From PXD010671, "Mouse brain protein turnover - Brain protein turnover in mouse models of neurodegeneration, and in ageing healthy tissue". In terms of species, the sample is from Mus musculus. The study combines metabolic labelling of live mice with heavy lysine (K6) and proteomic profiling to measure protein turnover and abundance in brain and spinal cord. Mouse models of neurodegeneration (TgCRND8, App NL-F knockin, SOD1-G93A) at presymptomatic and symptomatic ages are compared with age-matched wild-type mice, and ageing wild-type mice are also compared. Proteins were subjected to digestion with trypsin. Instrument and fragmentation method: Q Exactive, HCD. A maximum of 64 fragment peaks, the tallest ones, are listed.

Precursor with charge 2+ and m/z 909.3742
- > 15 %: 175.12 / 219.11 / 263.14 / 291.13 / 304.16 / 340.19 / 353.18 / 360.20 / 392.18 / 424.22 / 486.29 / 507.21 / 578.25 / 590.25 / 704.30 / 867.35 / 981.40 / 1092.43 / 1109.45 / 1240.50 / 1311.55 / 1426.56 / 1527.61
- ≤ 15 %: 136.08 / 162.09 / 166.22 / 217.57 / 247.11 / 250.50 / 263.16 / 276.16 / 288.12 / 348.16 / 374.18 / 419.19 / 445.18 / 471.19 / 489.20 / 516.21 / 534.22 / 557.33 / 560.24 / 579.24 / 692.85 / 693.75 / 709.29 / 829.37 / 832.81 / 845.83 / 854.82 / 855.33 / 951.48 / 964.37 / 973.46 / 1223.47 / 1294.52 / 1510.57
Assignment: [Delta:H(2)C(2)]-TYTDAMQNYNGNDER
Assignment confidence: moderate
Observed mass: 1816.734 Da
Fragment annotation:
a2+	263.14
b2+	291.13
b4+	507.21
y2+	304.16
y8+	981.40
y9+	1109.45
b5+	578.25
y10+	1240.50
y5+	590.25
y13+	1527.61
y6+	704.30
y7+	867.35
y11+	1311.55
y12+	1426.56
y9-NH3+	1092.43
y1+	175.12
b3+	392.18
b5-H2O+	560.24
y13-NH3+	1510.57
b6+	709.29
b4-H2O+	489.20
int(TDA)	288.12
y8-NH3+	964.37
y14++	845.83
y3+	419.19
y11-NH3+	1294.52
y4-NH3+	516.21
y10-NH3+	1223.47
b3-H2O+	374.18
immonium Y	136.08